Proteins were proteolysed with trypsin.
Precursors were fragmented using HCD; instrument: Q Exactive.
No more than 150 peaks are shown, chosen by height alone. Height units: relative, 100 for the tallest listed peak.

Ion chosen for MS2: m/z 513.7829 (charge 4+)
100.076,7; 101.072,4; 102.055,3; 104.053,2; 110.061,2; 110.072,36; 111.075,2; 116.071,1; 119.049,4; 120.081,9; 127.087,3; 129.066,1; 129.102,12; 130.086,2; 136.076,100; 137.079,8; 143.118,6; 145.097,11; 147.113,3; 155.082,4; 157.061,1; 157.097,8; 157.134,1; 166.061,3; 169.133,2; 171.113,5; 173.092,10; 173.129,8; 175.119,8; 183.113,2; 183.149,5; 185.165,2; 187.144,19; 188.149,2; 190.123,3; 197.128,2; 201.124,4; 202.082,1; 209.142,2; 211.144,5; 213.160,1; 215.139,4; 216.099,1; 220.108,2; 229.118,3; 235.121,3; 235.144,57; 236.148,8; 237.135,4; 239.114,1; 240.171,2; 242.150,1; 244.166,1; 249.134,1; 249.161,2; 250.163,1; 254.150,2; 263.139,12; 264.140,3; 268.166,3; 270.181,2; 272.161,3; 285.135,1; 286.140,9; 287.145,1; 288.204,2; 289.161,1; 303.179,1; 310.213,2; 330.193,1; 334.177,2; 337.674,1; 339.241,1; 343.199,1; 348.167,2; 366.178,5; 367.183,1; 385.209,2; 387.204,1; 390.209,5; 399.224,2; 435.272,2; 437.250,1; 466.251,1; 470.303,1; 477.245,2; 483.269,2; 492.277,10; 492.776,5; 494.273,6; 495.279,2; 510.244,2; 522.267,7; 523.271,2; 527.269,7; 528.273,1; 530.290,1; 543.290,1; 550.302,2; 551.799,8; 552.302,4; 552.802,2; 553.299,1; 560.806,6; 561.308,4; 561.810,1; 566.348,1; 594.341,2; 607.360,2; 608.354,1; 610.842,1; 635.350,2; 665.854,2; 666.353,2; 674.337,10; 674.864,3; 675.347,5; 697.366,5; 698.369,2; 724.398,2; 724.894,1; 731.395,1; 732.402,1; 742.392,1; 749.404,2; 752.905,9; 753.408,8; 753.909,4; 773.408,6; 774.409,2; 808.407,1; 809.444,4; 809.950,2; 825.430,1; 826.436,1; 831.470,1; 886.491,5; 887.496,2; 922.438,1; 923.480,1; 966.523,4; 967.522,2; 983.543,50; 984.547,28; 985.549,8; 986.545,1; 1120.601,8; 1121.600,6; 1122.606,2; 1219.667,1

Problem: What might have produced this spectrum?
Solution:
1. YVATLGVEVHPLVFHTNR: firm

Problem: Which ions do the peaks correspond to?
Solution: 102.06 = E immonium, 110.07 = H immonium, 111.08 = H immonium isotope, 120.08 = F immonium, 129.10 = internal GV-CO, 136.08 = Y immonium, 137.08 = Y immonium isotope, 143.12 = internal VA-CO, 145.10 = internal AT-CO, 155.08 = internal AT-H2O, 157.10 = internal GV, 171.11 = internal VA, 173.09 = internal AT, 175.12 = y1, 183.15 = internal PL-CO, 185.17 = internal LV-CO, 187.14 = internal TL-CO, 188.15 = internal TL-CO isotope, 197.13 = internal TL-H2O, 201.12 = internal VE-CO, 209.14 = internal VH-CO, 211.14 = internal PL, 213.16 = internal LV, 215.14 = internal TL, 216.10 = internal TN, 229.12 = internal VE, 235.12 = internal HP, 235.14 = a2, 236.15 = a2 isotope, 237.14 = internal VH, 239.11 = internal HT, 254.15 = internal VAT-H2O, 263.14 = b2, 264.14 = b2 isotope, 270.18 = internal LGV, 272.16 = internal VAT, 285.14 = internal FH, 286.14 = internal GVE, 287.15 = internal GVE isotope, 289.16 = y2, 310.21 = internal PLV, 334.18 = b3, 337.67 = y5 2+, 343.20 = internal ATLG, 348.17 = internal EVH-H2O, 366.18 = internal EVH, 367.18 = internal EVH isotope, 385.21 = internal GVEV, 387.20 = y6 2+, 390.21 = y3, 399.22 = internal LGVE, 483.27 = y12 3+, 492.28 = y8 2+, 492.78 = y8 2+ isotope, 510.24 = y4-NH3, 527.27 = y4, 528.27 = y4 isotope, 530.29 = b5-H2O, 551.80 = y9-H2O 2+, 552.30 = y9-H2O 2+ isotope, 552.80 = y9-H2O 2+ 2nd isotope, 553.30 = y9-H2O 2+ 3rd isotope, 560.81 = y9 2+, 561.31 = y9 2+ isotope, 561.81 = y9 2+ 2nd isotope, 594.34 = internal PLVFH, 665.85 = y11-H2O 2+, 666.35 = y11-H2O 2+ isotope, 674.34 = y5, 674.86 = y11 2+, 724.40 = y12 2+, 724.89 = y12 2+ isotope, 752.91 = y13 2+, 753.41 = y13 2+ isotope, 753.91 = y13 2+ 2nd isotope, 773.41 = y6, 774.41 = y6 isotope, 809.44 = y14 2+, 809.95 = y14 2+ isotope, 886.49 = y7, 887.50 = y7 isotope, 966.52 = y8-NH3, 967.52 = y8-NH3 isotope, 983.54 = y8, 984.55 = y8 isotope, 985.55 = y8 2nd isotope, 986.55 = y8 3rd isotope, 1120.60 = y9, 1121.60 = y9 isotope, 1122.61 = y9 2nd isotope, 1219.67 = y10

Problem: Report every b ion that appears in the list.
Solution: b2 and b3.

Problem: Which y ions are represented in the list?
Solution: y1, y2, y3, y4, y5, y6, y7, y8, y9, y10, y11, y12, y13 and y14.